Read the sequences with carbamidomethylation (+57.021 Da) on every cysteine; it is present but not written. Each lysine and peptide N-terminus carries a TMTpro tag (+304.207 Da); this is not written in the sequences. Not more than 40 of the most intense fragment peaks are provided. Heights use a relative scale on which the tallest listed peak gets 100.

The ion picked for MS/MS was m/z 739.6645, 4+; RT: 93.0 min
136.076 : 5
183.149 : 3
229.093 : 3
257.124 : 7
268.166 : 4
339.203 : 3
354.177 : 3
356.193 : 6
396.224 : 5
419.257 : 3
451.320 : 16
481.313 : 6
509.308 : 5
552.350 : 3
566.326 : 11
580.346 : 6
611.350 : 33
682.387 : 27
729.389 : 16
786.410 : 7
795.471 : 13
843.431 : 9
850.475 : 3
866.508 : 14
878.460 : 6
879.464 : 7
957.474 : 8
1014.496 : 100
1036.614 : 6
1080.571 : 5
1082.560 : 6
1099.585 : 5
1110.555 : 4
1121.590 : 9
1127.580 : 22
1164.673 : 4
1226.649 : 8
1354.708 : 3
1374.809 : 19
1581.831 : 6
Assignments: 451.320 = y1, 611.350 = y2, 682.387 = y3, 795.471 = y4, 866.508 = y5, 1036.614 = y7, 1164.673 = y9, 1374.809 = y11, 419.257 = b1, 566.326 = b2, 729.389 = b3, 786.410 = b4, 843.431 = b5, 957.474 = b6, 1014.496 = b7, 1127.580 = b8, 1226.649 = b9, 1354.708 = b11, 1581.831 = b13, 1110.555 = b8-NH3, 1099.585 = a8, 229.093 = int. GGN, 257.124 = int. GAQ, 268.166 = int. PLG, 339.203 = int. PLGA, 356.193 = int. VGAQ, 396.224 = int. AQVP, 509.308 = int. PLGAGI, 136.076 = Imm-Y
ID: NFYGGNGIVGAQVPLGAGIALACK
Match probability: 0.99
Mods: only the fixed ones; Formula: C121[13C]14H217N31[15N]4O36S; Monoisotopic mass: 2954.6297 Da; Mass error: -0.3 ppm; Intensity explained: 87%; Backbone bonds with an ion: 18 of 23; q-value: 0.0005

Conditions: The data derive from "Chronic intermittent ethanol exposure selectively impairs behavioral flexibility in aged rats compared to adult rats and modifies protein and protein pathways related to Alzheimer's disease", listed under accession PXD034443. Sample from Rattus norvegicus. Digestion protease: trypsin. Instrument for these spectra: Q Exactive HF.